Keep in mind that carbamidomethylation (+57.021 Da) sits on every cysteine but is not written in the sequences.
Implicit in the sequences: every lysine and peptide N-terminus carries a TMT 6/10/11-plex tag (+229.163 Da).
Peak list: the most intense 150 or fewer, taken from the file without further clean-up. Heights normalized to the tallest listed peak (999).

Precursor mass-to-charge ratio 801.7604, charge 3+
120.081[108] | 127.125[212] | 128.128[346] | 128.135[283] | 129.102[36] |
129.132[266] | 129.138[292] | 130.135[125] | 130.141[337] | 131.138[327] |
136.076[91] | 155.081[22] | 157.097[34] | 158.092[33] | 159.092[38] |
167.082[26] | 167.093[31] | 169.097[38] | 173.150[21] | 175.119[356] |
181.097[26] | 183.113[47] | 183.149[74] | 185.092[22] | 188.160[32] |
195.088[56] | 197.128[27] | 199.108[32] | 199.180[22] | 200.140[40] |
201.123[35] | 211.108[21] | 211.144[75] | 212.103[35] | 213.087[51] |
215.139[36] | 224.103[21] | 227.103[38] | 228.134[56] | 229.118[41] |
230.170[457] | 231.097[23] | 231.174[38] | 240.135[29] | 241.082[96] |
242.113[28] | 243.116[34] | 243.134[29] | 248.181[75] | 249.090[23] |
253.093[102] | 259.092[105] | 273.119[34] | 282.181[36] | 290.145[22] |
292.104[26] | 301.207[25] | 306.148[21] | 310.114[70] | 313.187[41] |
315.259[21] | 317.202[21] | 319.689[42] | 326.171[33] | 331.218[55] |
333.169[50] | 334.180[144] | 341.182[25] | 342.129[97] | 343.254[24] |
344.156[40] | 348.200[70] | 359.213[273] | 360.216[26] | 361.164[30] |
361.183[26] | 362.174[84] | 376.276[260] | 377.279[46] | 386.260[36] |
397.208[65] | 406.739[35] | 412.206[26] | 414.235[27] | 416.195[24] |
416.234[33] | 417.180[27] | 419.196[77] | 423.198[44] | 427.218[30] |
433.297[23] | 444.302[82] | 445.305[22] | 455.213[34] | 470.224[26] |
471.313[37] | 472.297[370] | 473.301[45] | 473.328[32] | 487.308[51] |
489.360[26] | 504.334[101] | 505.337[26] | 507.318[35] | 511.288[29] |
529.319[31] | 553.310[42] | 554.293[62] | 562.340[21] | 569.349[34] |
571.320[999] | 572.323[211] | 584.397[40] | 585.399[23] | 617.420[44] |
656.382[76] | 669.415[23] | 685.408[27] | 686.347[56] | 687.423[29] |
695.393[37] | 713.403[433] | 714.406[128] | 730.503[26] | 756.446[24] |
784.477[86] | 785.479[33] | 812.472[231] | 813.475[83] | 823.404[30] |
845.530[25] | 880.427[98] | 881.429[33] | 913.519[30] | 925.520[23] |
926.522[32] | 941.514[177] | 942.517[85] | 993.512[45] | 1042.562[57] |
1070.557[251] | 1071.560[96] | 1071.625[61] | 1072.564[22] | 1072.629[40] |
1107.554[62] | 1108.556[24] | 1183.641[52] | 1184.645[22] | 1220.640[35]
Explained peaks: y1 = 175.12; y2 = 290.15; y3 = 361.18; y3^2 = 181.10; y5 = 571.32; y6 = 686.35; y7 = 823.40; y7^2 = 412.21; y8 = 880.43; y9 = 993.51; y10 = 1107.55; y11 = 1220.64; b1 = 359.21; b2 = 472.30; b3 = 569.35; b4 = 656.38; b5 = 713.40; b6 = 812.47; b7 = 941.51; b8 = 1070.56; b9 = 1183.64; y1-NH3 = 158.09; y2-NH3 = 273.12; y3-NH3 = 344.16; y5-H2O = 553.31; y5-NH3 = 554.29; b5-H2O = 695.39; a1 = 331.22; a2 = 444.30; a5 = 685.41; a6 = 784.48; a7 = 913.52; a8 = 1042.56; int(GV-CO) = 129.10; int(GV) = 157.10; int(PS-H2O) = 167.08; int(GH-CO) = 167.09; int(LP-CO) = 183.15; int(PS) = 185.09; int(GH) = 195.09; int(LN-CO) = 200.14; int(VE-CO) = 201.12; int(VE-H2O) = 211.11; int(LP) = 211.14; int(DP) = 213.09; int(EL-CO) = 215.14; int(PSG-H2O) = 224.10; int(LN) = 228.13; int(VE) = 229.12; int(EE-CO) = 231.10; int(EE-H2O) = 241.08; int(PSG) = 242.11; int(EL) = 243.13; int(HD) = 253.09; int(EE) = 259.09; int(PLA) = 282.18; int(GHD) = 310.11; int(DPL) = 326.17; int(PSGV) = 341.18; int(DPLA) = 397.21; int(LGHD) = 423.20; int(PSGVE) = 470.22; intact tag = 230.17; reporter ion = 127.13; reporter ion = 128.13; reporter ion = 128.14; reporter ion = 129.13; reporter ion = 129.14; reporter ion = 130.14; reporter ion = 130.14; reporter ion = 131.14; intact tag+i = 231.17; b1+i = 360.22; a2+i = 445.31; b2+i = 473.30; y5+i = 572.32; b5+i = 714.41; a6+i = 785.48; b6+i = 813.48; y8+i = 881.43; b7+i = 942.52; b8+i = 1071.56; b8+2i = 1072.56; y10+i = 1108.56; b9+i = 1184.65
Best hit: ELPSGVEELLNLGHDPLADR, 0.99
Modified residues: only the fixed ones | Chemical formula: C102[13C]4H172N27[15N]O35 | Calculated monoisotopic mass: 2402.2644 Da | Explained intensity: 76% | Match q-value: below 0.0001 | From protein: Major vault protein (Mvp, Q9EQK5) | Location: 418-437 | Precursor neutral mass: 2402.259 Da | Residues whose order the peaks leave open: P16-L17

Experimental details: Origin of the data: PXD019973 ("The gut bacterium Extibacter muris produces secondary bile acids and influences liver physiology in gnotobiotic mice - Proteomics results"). Derived from Mus musculus. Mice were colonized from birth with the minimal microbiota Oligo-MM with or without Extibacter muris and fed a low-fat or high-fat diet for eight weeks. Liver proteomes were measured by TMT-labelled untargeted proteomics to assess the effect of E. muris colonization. The sample: material: liver. Proteolysis was carried out with trypsin. Source instrument: Q Exactive HF.